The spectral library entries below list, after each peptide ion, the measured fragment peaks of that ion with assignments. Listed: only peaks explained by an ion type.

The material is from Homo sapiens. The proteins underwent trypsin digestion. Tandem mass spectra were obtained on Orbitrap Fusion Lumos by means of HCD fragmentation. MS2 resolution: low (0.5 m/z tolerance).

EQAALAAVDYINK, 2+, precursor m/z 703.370
129.0 | 0.80 "y1-H2O"
136.0 | 0.26 "immonium Y"
147.1 | 0.27 "y1"
240.1 | 0.64 "b2-H2O"
243.1 | 0.09 "y2-H2O"
258.1 | 0.23 "b2"
261.2 | 0.37 "y2"
311.1 | 1.00 "b3-H2O"
329.1 | 0.16 "b3"
357.2 | 0.12 "y3-NH3"
374.2 | 0.11 "y3"
382.2 | 0.25 "b4-H2O"
495.2 | 0.08 "b5-H2O"
537.2 | 0.15 "y4"
652.3 | 0.09 "y5"
751.4 | 0.09 "y6"
822.4 | 0.10 "y7"
893.4 | 0.16 "y8"
Assignment confidence: high

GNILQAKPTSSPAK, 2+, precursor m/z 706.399
129.1 | 0.65 "y1-H2O"
147.1 | 0.28 "y1"
155.0 | 0.20 "b2-NH3"
172.0 | 0.85 "b2"
200.2 | 0.23 "y2-H2O"
257.1 | 0.28 "a3"
268.1 | 0.10 "b3-NH3"
285.2 | 0.62 "b3"
297.2 | 0.12 "y3-H2O"
315.2 | 0.46 "y3"
398.2 | 0.14 "b4"
402.2 | 0.20 "y4"
489.2 | 0.14 "y5"
590.2 | 0.11 "y6"
687.3 | 1.00 "y7"
688.3 | 0.27 "y7 iso1"
815.4 | 0.17 "y8"
886.5 | 0.21 "y9"
997.6 | 0.20 "y10-NH3"
1014.6 | 0.15 "y10"
1127.6 | 0.10 "y11"
Assignment confidence: high